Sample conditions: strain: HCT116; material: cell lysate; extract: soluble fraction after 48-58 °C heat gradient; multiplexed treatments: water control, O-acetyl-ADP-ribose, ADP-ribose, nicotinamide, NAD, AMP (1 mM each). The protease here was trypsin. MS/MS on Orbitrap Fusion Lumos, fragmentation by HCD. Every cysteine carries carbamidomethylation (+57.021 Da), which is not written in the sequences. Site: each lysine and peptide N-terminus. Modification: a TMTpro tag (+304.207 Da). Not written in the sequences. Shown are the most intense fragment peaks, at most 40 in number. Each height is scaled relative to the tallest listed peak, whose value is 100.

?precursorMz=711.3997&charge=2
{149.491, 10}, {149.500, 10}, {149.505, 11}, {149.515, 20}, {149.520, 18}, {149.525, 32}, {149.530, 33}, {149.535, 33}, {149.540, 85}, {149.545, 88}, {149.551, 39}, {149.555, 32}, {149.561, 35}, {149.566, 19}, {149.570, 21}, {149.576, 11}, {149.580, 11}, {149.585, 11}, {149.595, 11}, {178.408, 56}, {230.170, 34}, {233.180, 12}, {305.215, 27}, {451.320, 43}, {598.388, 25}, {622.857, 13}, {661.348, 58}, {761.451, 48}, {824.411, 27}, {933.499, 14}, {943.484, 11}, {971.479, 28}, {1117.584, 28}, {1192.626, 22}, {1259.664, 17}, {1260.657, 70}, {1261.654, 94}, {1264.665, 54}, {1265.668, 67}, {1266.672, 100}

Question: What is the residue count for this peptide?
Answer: Residue count: 7.

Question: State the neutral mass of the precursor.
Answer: The m/z less the proton mass (1.00728), all multiplied by 2, is 1420.785 Da.

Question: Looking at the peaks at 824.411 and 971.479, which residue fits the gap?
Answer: Here the gap is 147.068, a match for phenylalanine (F) with its residue mass of 147.068.

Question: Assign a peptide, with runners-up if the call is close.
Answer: PSGDYFK
Probability correct: 95%
Other contenders: none

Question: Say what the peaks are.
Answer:
305.215 cleaved tag
451.320 y(1)
598.388 y(2)
661.348 b(4)
761.451 y(3)
824.411 b(5)
933.499 y(5)
943.484 a(6)
971.479 b(6)

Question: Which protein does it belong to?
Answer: Fermitin family homolog 1 (FERMT1, Q9BQL6), residues 141 to 147.